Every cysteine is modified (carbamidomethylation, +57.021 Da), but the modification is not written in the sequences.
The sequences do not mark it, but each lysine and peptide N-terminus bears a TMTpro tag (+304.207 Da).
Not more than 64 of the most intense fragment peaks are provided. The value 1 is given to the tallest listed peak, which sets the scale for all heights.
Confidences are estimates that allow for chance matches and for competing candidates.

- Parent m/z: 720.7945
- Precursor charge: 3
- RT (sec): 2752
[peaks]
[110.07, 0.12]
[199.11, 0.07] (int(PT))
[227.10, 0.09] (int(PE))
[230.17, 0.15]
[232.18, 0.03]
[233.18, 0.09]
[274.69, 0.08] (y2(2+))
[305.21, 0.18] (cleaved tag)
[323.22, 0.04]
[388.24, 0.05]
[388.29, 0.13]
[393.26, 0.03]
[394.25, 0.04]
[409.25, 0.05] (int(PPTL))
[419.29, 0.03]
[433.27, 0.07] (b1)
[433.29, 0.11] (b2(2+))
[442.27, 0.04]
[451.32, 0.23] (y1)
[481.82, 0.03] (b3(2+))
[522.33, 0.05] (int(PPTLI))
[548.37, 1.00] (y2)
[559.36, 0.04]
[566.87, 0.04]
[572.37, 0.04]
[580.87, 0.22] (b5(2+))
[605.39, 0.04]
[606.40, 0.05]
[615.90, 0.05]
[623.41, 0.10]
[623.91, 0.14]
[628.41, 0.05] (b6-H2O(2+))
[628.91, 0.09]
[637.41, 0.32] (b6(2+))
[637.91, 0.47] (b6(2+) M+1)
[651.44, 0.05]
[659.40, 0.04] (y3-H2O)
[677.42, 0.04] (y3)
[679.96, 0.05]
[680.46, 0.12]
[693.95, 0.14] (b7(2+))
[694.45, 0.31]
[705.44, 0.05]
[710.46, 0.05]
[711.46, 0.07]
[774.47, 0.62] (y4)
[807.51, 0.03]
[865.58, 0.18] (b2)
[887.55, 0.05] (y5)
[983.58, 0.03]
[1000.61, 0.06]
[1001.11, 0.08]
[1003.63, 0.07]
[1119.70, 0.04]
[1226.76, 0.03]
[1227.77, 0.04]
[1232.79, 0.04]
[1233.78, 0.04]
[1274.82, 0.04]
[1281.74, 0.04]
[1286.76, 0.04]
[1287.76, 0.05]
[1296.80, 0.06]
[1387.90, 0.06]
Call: QKPPTLIPEPK - 99%
Calculated mass: 2159.3500 Da; Error: +5.4 ppm; Share of listed intensity explained: 60%; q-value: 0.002; Observed mass: 2159.362 Da; Specificity: one end was not made by the enzyme; Residues whose order the peaks leave open: P4-T5

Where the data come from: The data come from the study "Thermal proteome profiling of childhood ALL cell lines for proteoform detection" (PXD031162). Derived from Homo sapiens. Sample conditions: material: cells; health: childhood B cell precursor acute lymphoblastic leukemia; extract: soluble protein after heat treatment; fraction: 55. Digested with trypsin. MS2 spectra: HCD, acquired on Q Exactive HF.